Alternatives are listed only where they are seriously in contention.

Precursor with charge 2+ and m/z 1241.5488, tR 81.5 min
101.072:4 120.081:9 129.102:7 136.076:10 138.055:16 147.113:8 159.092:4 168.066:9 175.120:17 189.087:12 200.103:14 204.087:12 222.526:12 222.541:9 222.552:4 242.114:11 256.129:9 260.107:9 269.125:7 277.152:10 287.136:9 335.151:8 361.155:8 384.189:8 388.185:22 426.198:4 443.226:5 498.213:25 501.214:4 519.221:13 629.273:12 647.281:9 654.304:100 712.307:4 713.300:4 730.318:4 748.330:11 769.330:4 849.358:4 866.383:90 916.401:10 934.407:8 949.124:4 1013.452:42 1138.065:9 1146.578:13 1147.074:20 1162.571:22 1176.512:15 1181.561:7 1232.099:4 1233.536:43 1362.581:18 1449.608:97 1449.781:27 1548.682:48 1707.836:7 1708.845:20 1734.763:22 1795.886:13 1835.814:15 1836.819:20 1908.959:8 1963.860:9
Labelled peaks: 654.304 y5 | 1449.608 y12 | 866.383 y7 | 1548.682 y13 | 1233.536 y10 | 1013.452 y8 | 498.213 y3 | 1734.763 y14 | 388.185 b4 | 1836.819 y15 13C | 1362.581 y11 | 175.120 y1 | 1835.814 y15 | 1176.512 y9 | 200.103 internal-AQ | 519.221 b5 | 189.087 b2 | 629.273 b6-H2O | 242.114 b3-H2O | 748.330 b7 | 136.076 imm(Y) | 916.401 b8-H2O | 120.081 imm(F) | 260.107 internal-QM | 647.281 b6 | 1963.860 y16 | 287.136 internal-SAQ | 934.407 b8 | 361.155 internal-MQT | 335.151 y2 | 269.125 internal-SAQ-H2O | 769.330 y6 | 501.214 b5-H2O | 101.072 imm(Q) | 730.318 b7-H2O | 849.358 y7-NH3 | 159.092 imm(W)
Shortlist:
1) TSAQMQTWVSEGYFPDGVYC[+57.0215]R (0.99)
PTMs: carbamidomethylation on C20
Molecular formula: C109H156N28O35S2
Calculated mass: 2481.0729 Da
Matched intensity: 74%
Protein match: CD2 antigen cytoplasmic tail-binding protein 2 (CD2BP2, O95400)

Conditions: The sample was sourced from Homo sapiens. Sample details: material: bladder tissue; method: LC-MS/MS, Q Exactive HF. Fragmented using HCD.